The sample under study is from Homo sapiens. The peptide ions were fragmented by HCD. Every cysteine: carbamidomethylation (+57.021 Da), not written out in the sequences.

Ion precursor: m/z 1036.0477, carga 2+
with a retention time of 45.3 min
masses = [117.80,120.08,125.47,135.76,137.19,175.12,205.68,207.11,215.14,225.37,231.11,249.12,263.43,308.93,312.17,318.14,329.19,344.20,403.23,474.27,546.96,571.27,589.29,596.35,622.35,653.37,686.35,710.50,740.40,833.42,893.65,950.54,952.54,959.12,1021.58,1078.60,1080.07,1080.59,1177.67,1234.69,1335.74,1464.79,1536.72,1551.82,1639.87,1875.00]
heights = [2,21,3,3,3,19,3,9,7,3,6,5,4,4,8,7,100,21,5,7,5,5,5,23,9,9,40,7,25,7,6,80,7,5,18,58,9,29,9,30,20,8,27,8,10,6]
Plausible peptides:
- FTLASSETGVGAPISGPGIPGR, confident
Mods: none
Formula: C91H147N25O30
Share of listed intensity explained: 68%
Protein: Chitinase-3-like protein 1 (CHI3L1, P36222)
Protein positions: 265-286
Species: Homo sapiens
Observed mass: 2070.081 Da
Residues the ladder does not order: F1-T2, L3-S5, P13-I14, P17-I19, P20-G21
Peak annotations: 120.08 [Imm-F]; 175.12 [y1]; 215.14 [internal TL]; 231.11 [b2-H2O]; 249.12 [b2]; 312.17 [y3-NH3]; 329.19 [y3]; 344.20 [b3-H2O]; 589.29 [b6-H2O]; 596.35 [y6]; 653.37 [y7]; 740.40 [y8]; 950.54 [y10]; 1021.58 [y11]; 1078.60 [y12]; 1177.67 [y13]; 1234.69 [y14]; 1335.74 [y15]; 1464.79 [y16]; 1551.82 [y17]